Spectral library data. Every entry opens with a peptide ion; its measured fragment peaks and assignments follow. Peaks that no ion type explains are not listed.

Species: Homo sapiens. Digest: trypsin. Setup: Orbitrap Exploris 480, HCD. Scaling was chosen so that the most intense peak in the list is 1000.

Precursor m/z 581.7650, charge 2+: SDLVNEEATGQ
```
129.07:62 "y1-H2O"
130.05:581 "y1-NH3"
147.08:1000 "y1"
175.07:82 "a2"
186.09:81 "y2-H2O"
187.07:494 "y2-NH3"
203.07:240 "b2"
204.10:713 "y2"
288.16:89 "a3"
305.15:224 "y3"
316.15:585 "b3"
330.13:59 "EEA internal"
358.17:91 "y4-H2O"
373.13:190 "NEE internal"
376.18:104 "y4"
415.22:100 "b4"
444.17:97 "NEEA internal"
505.22:62 "y5"
658.31:59 "b6"
```
Confidence: high

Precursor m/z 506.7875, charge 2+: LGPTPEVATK
```
127.09:80 "GP-CO internal"
129.10:115 "y1-H2O"
143.12:47 "a2"
147.11:103 "y1"
155.08:82 "GP internal"
171.11:364 "b2"
181.10:55 "PT-H2O internal"
199.11:263 "PT internal"
319.20:79 "y3"
322.68:198 "y6^2"
326.17:93 "PEV internal"
364.20:182 "y7-H2O^2"
418.26:89 "y4"
421.74:143 "y8^2"
441.24:70 "y9-H2O^2"
497.78:39 "prec-H2O^2"
498.25:59 "PEVAT internal"
644.36:1000 "y6"
745.41:166 "y7"
842.46:111 "y8"
899.48:178 "y9"
```
Confidence: high

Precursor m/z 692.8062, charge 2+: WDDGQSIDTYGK
```
136.08:465 "Imm-Y"
159.09:1000 "Imm-W"
186.12:196 "y2-H2O"
204.13:193 "y2"
367.20:256 "y3"
468.24:342 "y4"
583.27:496 "y5"
783.39:385 "y7"
1083.50:238 "y10"
1198.51:253 "y11"
```
Confidence: high

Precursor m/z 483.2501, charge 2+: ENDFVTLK
```
120.08:1000 "Imm-F"
129.10:246 "y1-H2O"
130.09:235 "y1-NH3"
147.11:606 "y1"
226.08:286 "b2-H2O"
260.20:282 "y2"
341.11:198 "b3-H2O"
361.24:517 "y3"
460.31:280 "y4"
722.40:151 "y6"
```
Confidence: high

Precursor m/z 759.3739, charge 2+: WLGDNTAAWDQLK
```
159.09:743 "Imm-W"
272.18:948 "a2"
388.26:170 "y3"
503.28:268 "y4"
689.37:149 "y5"
831.44:173 "y7"
1046.54:263 "y9"
1130.49:139 "b10"
1218.57:1000 "y11"
```
Confidence: high